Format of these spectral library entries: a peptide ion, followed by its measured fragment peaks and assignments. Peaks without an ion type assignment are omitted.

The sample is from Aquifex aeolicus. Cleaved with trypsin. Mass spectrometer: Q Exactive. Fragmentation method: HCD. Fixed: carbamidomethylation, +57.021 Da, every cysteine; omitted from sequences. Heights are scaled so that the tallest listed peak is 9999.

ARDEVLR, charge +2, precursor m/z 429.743
'158.092' '2263' y1-NH3
'175.119' '9999' y1
'211.119' '2430' b2-NH3
'228.146' '1245' b2
'271.178' '1279' y2-NH3
'288.203' '989' y2
'343.173' '1461' b3
'385.710' '1879' y6-NH3(2+)
'387.274' '1778' y3
'394.226' '962' y6(2+)
'421.230' '2404' precursor-NH3(2+)
'472.214' '3983' b4
'516.312' '2486' y4
'543.291' '1243' a5
'571.284' '5114' b5
'631.340' '5787' y5
'656.375' '3325' a6
'684.363' '4771' b6
'770.410' '909' y6-NH3
ID confidence: 0.99

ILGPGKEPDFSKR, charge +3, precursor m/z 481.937
'175.119' '2815' y1
'199.181' '7031' a2
'227.176' '2239' b2
'537.315' '1302' y4
'580.809' '2568' y10(2+)
'581.308' '3066' y10(2+) M+1
'609.317' '9999' y11(2+)
'665.855' '3945' y12(2+)
'749.393' '8114' y6
'878.436' '4348' y7
'1045.534' '1598' y9-H2O
ID confidence: 0.99

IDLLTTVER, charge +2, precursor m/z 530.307
'175.119' '1146' y1
'187.145' '154' internal LT-CO
'197.128' '204' internal LT-H2O
'199.181' '1257' internal LL-CO
'201.123' '2302' a2
'215.139' '475' internal LT
'227.175' '534' internal LL
'229.118' '4118' b2
'287.135' '220' y2-NH3
'304.161' '278' y2
'314.208' '322' a3
'330.165' '151' internal TVE
'342.203' '2905' b3
'350.704' '149' y6-H2O(2+)
'403.229' '571' y3
'407.245' '515' y7-H2O(2+)
'427.288' '160' a4
'443.248' '139' internal DLLT
'455.286' '142' b4
'464.760' '109' y8-H2O(2+)
'487.255' '116' y4-NH3
'504.278' '2147' y4
'587.314' '277' y5-H2O
'588.304' '134' y5-NH3
'605.326' '9999' y5
'700.399' '368' y6-H2O
'718.409' '5859' y6
'813.484' '247' y7-H2O
'814.473' '191' y7-NH3
'831.493' '4882' y7
'928.515' '358' y8-H2O
'929.500' '249' y8-NH3
'946.521' '4841' y8
ID confidence: 0.99

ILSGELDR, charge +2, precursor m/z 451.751
'158.092' '192' y1-NH3
'159.076' '180' internal GE-CO
'173.129' '225' internal LS-CO
'175.119' '1465' y1
'187.071' '185' internal GE
'199.181' '4265' a2
'201.123' '282' internal LS
'227.176' '1272' b2
'273.118' '104' y2-NH3
'274.103' '302' internal SGE
'386.201' '276' y3-NH3
'387.189' '119' internal LSGE
'403.231' '520' y3
'442.749' '130' precursor-H2O(2+)
'532.272' '319' y4
'589.295' '1020' y5
'658.317' '226' y6-H2O
'676.326' '9999' y6
'771.398' '437' y7-H2O
'789.408' '2418' y7
ID confidence: 0.99